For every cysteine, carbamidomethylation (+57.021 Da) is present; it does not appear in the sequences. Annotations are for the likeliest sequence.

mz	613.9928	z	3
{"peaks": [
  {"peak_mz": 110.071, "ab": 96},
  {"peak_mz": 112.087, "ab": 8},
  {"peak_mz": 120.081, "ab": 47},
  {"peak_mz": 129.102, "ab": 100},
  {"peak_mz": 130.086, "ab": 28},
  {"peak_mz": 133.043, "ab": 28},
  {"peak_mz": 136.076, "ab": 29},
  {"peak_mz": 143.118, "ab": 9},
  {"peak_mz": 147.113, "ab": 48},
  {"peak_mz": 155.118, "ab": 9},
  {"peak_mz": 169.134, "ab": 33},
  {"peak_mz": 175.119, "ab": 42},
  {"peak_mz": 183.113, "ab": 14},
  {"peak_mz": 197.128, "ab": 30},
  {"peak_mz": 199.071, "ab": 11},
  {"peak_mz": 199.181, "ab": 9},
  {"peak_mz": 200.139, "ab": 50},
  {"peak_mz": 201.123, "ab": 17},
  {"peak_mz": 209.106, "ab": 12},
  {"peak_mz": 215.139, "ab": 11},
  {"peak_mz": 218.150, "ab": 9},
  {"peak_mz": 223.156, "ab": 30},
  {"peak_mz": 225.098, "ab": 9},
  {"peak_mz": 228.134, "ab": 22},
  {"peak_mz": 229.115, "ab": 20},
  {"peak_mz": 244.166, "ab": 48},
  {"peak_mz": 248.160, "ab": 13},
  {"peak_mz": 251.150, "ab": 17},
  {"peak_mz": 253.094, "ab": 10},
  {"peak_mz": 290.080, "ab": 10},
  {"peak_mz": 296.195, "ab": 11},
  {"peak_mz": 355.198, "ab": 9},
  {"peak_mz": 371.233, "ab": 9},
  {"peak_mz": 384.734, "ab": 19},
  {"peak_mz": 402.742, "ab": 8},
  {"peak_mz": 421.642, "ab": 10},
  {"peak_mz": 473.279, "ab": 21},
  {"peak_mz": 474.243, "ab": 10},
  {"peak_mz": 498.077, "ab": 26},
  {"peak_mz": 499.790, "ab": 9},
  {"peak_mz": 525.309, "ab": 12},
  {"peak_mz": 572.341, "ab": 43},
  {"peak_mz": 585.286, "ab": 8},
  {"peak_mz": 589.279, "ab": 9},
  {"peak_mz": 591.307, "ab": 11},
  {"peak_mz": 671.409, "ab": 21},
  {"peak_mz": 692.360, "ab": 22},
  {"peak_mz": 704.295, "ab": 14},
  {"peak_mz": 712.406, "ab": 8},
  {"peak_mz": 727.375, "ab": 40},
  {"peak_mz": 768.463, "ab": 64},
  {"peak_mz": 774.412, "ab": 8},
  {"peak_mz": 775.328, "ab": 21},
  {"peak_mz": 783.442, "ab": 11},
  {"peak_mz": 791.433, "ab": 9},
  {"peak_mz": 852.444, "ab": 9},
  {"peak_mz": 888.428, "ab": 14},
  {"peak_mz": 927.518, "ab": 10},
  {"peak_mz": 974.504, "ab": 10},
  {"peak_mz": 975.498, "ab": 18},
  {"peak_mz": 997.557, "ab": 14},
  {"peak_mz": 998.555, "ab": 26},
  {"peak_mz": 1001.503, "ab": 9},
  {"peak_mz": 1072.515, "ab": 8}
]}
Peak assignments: 147.113 [y1]; 244.166 [y2]; 473.279 [y4]; 572.341 [y5]; 671.409 [y6]; 768.463 [y7]; 384.734 [y7^2]; 371.233 [b3]; 712.406 [b6]; 783.442 [b7]; 1072.515 [b9]; 585.286 [b10^2]; 129.102 [y1-18]; 130.086 [y1-17]; 355.198 [y3-17]; 228.134 [y4-18^2]; 296.195 [internal-PVV]; 133.043 [imm C(cam)]
Peptide call: IKELNNACEPVVTQPK
Confidence: very strong, 99%
Mods: only the fixed ones
Formula: C79H134N22O26S
Explained intensity: 37%
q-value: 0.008
Protein match: Heat shock protein 105 kDa (HSPH1, A0A5F9CER0)
Species: Oryctolagus cuniculus
Precursor neutral mass: 1838.957 Da

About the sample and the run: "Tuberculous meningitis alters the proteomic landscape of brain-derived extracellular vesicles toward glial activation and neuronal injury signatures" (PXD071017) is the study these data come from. The sample analysed here came from Oryctolagus cuniculus. Brain-derived extracellular vesicles were isolated from young rabbits with tuberculous meningitis (Mycobacterium tuberculosis infection) and from age-matched uninfected controls. Label-free proteomics compared the EV protein content between infected and uninfected animals, with 5 animals per group. Sample conditions: material: brain-derived extracellular vesicles. The digesting enzyme was trypsin. Note that the instrument was Orbitrap Exploris 240.